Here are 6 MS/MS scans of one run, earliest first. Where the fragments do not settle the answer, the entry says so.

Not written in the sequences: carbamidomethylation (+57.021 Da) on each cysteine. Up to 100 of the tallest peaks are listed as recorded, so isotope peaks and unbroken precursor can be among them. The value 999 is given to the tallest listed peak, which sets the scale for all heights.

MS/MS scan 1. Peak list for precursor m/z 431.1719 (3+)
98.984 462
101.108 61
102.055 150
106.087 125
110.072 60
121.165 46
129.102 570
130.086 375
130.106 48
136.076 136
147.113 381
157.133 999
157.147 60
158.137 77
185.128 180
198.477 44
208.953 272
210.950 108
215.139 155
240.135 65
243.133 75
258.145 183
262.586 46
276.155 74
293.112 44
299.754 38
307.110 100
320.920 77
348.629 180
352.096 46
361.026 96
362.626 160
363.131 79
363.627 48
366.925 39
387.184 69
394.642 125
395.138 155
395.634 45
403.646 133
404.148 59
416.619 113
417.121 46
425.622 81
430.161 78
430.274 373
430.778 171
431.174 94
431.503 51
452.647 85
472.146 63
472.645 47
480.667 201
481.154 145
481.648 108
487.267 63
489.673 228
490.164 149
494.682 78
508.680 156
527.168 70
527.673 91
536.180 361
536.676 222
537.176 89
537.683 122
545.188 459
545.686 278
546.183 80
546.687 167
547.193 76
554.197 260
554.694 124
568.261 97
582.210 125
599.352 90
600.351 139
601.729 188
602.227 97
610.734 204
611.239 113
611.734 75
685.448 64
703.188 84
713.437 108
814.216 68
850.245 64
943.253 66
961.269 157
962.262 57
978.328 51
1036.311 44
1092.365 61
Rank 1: ALEGDAEYEEK and a calcium ion in place of two protons (+37.947 Da), position not fixed by the fragments
Confidence: 90%
Neutral mass: 1290.494 Da
Peaks accounted for: 101.11 (Imm-K) | 102.06 (Imm-E) | 129.10 (y1-H2O) | 130.09 (y1-NH3) | 130.11 (y1-H2O isotope) | 136.08 (Imm-Y) | 147.11 (y1) | 157.13 (a2) | 158.14 (a2 isotope) | 185.13 (b2) | 215.14 (int. LE-CO) | 243.13 (int. LE) | 258.15 (y2-H2O) | 276.16 (y2) | 293.11 (int. YE) | 387.18 (y3-H2O) | 394.64 (y6-H2O++) | 395.14 (y6-NH3++) | 403.65 (y6++) | 404.15 (y6++ isotope) | 431.17 (prec+++) | 452.65 (y7-NH3++) | 480.67 (y8-H2O++) | 481.15 (y8-NH3++) | 489.67 (y8++) | 545.19 (y9-H2O++) | 545.69 (y9-H2O++ isotope) | 546.18 (y9-H2O++ 2nd isotope) | 554.20 (y9++) | 554.69 (y9++ isotope) | 568.26 (y4) | 601.73 (y10-H2O++) | 602.23 (y10-H2O++ isotope) | 610.73 (y10++) | 611.24 (y10++ isotope) | 978.33 (y8)

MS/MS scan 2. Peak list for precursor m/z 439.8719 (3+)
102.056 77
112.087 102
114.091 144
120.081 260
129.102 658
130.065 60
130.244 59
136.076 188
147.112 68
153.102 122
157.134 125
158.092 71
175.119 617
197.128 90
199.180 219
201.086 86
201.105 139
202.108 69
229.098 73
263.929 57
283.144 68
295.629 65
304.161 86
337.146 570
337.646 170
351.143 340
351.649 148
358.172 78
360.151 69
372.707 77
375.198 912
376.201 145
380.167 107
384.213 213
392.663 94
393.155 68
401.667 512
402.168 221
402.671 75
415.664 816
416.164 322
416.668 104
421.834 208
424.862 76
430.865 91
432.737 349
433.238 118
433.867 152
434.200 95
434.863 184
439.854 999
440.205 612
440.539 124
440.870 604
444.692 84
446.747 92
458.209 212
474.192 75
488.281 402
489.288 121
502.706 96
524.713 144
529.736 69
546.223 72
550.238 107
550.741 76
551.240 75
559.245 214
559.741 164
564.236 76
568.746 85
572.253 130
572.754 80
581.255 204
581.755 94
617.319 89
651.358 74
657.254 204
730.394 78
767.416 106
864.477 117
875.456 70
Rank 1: GVLTYEEIAER plus a calcium ion in place of two protons (+37.947 Da), site not determined
Confidence: 90%
Neutral mass: 1316.594 Da
Peaks accounted for: 102.06 (Imm-E) | 112.09 (Imm-R-NH3) | 129.10 (a2) | 136.08 (Imm-Y) | 158.09 (y1-NH3) | 175.12 (y1) | 304.16 (y2) | 358.17 (y3-NH3) | 375.20 (y3) | 376.20 (y3 isotope) | 392.66 (y6++) | 433.87 (prec-H2O+++) | 434.20 (prec-H2O+++ isotope) | 474.19 (y7++) | 488.28 (y4) | 489.29 (y4 isotope) | 524.71 (y8++) | 572.25 (y9-H2O++) | 572.75 (y9-H2O++ isotope) | 581.26 (y9++) | 581.76 (y9++ isotope) | 617.32 (y5)

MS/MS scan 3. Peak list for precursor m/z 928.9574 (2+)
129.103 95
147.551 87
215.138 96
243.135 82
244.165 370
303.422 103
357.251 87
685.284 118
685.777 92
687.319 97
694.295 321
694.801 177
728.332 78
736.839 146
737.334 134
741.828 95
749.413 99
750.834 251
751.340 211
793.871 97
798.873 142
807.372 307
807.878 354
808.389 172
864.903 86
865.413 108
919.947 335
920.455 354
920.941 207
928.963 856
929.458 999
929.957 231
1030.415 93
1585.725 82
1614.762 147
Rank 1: ELLEEHNAGDIQIIPK plus a calcium ion in place of two protons (+37.947 Da), site not determined
Confidence: 40%
Neutral mass: 1855.900 Da
Peaks accounted for: 129.10 (y1-H2O) | 215.14 (a2) | 243.14 (b2) | 244.17 (y2) | 357.25 (y3) | 685.28 (b12-H2O++) | 685.78 (b12-NH3++) | 694.30 (b12++) | 694.80 (b12++ isotope) | 741.83 (b13-H2O++) | 750.83 (b13++) | 751.34 (b13++ isotope) | 798.87 (b14-NH3++) | 807.37 (b14++) | 807.88 (y14++) | 865.41 (b7) | 919.95 (prec-H2O++) | 920.46 (prec-H2O++ isotope) | 1614.76 (y14)

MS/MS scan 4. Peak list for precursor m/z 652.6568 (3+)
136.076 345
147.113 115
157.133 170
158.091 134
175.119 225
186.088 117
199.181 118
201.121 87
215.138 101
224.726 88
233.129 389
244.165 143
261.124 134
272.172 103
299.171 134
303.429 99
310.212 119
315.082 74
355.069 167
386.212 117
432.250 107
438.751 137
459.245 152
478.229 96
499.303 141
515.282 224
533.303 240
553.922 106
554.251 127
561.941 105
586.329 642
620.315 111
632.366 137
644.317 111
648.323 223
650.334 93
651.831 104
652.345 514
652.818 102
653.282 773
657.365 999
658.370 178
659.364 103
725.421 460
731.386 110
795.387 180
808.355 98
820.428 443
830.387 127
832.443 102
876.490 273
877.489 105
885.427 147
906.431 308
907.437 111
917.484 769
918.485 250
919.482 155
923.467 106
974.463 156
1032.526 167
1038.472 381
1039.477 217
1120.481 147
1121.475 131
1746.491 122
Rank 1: KM[Oxidation]QMIFQDPYASLNPR at M+1
Confidence: 50%
Not ruled out: KMQM[Oxidation]IFQDPYASLNPR at M+1 (confidence 50%)
Neutral mass: 1954.949 Da (M+1 peak)
Peaks accounted for for the first candidate: 136.08 (Imm-Y) | 158.09 (y1-NH3) | 175.12 (y1) | 201.12 (int. SL) | 233.13 (int. PY-CO) | 261.12 (int. PY) | 272.17 (y2) | 386.21 (y3) | 459.25 (y8++) | 499.30 (y4) | 586.33 (y5) | 648.32 (b5) | 657.37 (y6) | 658.37 (y6 isotope) | 731.39 (b6-CH4SO) | 795.39 (b6) | 820.43 (y7) | 917.48 (y8) | 918.49 (y8 isotope) | 919.48 (y8 2nd isotope) | 1038.47 (b8) | 1039.48 (b8 isotope)

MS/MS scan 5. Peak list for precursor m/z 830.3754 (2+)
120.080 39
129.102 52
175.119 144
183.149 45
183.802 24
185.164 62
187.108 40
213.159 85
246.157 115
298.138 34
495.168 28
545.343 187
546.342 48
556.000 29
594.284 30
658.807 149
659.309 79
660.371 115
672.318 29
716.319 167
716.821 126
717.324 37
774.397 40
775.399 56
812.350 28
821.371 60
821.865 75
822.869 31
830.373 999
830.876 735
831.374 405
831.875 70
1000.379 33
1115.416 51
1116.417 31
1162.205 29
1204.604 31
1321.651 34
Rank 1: not identified
Neutral mass: 1658.736 Da

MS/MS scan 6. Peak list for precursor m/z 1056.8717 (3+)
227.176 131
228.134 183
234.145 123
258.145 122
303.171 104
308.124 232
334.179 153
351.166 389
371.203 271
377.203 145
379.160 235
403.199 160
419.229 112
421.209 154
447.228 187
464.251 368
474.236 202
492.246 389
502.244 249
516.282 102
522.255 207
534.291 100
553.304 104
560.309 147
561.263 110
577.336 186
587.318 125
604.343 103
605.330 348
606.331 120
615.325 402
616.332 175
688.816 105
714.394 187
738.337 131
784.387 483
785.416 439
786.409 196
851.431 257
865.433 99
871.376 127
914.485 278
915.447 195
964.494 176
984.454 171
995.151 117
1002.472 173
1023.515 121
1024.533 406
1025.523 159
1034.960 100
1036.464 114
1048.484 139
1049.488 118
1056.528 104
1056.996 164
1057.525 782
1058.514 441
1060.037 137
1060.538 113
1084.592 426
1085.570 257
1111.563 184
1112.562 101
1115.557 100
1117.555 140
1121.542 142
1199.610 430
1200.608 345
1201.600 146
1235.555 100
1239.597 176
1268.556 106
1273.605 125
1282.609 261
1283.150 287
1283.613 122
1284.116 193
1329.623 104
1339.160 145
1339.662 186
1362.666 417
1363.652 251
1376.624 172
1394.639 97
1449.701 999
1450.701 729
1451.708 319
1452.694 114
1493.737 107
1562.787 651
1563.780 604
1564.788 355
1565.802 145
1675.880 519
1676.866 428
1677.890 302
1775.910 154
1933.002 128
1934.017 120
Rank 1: ASGYLLSSGVDGEGTVILSYDGLEAVLMHSK
Confidence: 90%
PTMs: none; Neutral mass: 3167.593 Da; Order taken from the database: A1-Y4, S7-V10, G12-E13, G14-T15, G22-L23, E24-A25, S30-K31
Peaks accounted for: 227.18 (int. LL) | 234.15 (y2) | 258.15 (int. GTV) | 308.12 (int. SGY) | 351.17 (a4) | 371.20 (y3) | 379.16 (b4) | 421.21 (int. SGYL) | 464.25 (a5) | 474.24 (b5-H2O) | 492.25 (b5) | 502.24 (y4) | 577.34 (a6) | 587.32 (b6-H2O) | 605.33 (b6) | 606.33 (b6 isotope) | 615.33 (y5) | 616.33 (y5 isotope) | 714.39 (y6) | 914.49 (y8) | 1060.04 (y20++) | 1060.54 (y20++ isotope) | 1084.59 (y10) | 1117.56 (y21++) | 1199.61 (y11) | 1200.61 (y11 isotope) | 1339.16 (y26++) | 1339.66 (y26++ isotope) | 1362.67 (y12) | 1376.62 (b15-H2O) | 1394.64 (b15) | 1449.70 (y13) | 1450.70 (y13 isotope) | 1451.71 (y13 2nd isotope) | 1562.79 (y14) | 1563.78 (y14 isotope) | 1564.79 (y14 2nd isotope) | 1565.80 (y14 3rd isotope) | 1675.88 (y15) | 1933.00 (y18) | 1934.02 (y18 isotope)

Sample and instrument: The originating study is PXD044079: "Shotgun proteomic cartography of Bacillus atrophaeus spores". In terms of species, the sample is from Bacillus atrophaeus ATCC 9372. Experimental condition: strain: ATCC 9372; material: spores; extract: SDS-PAGE single band, trypsin digest. Peptides were generated by digestion with trypsin. The measurements were made on Q Exactive HF.